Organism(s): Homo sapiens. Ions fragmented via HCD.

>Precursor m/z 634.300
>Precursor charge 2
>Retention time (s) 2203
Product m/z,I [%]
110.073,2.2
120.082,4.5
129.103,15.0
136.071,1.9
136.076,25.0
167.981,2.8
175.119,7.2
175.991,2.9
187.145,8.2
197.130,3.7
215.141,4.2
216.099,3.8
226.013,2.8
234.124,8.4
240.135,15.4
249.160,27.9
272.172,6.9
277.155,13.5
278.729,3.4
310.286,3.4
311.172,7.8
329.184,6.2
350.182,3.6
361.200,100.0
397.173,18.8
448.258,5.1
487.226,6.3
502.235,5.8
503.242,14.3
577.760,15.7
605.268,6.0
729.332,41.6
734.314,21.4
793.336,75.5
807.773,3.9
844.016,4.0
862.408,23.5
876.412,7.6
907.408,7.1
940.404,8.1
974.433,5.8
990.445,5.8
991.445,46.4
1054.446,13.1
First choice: IYEKEEDWR, probability 0.90
Intensity explained: 50%
Backbone bonds with an ion: 7 of 8
Protein: COP9 signalosome complex subunit 4 (COPS4, Q9BT78)
Location: 113-121
Neutral mass: 1266.585 Da
Fragment annotation:
| m/z | ion |
|---|---|
| 136.076 | imm(Y) |
| 175.119 | y1 |
| 249.160 | a2 |
| 277.155 | b2 |
| 361.200 | y2 |
| 487.226 | y7-H2O++ |
| 577.760 | y8++ |
| 605.268 | y4 |
| 734.314 | y5 |
| 862.408 | y6 |
| 907.408 | b7 |
| 974.433 | y7-NH3 |
| 991.445 | y7 |
Looks chimeric with: LTNFPEM(ox)MNR, charge 2, m/z 634.79; its peaks: b2 215.141, b3 329.184, y6 793.336, y7 940.404, y8 1054.446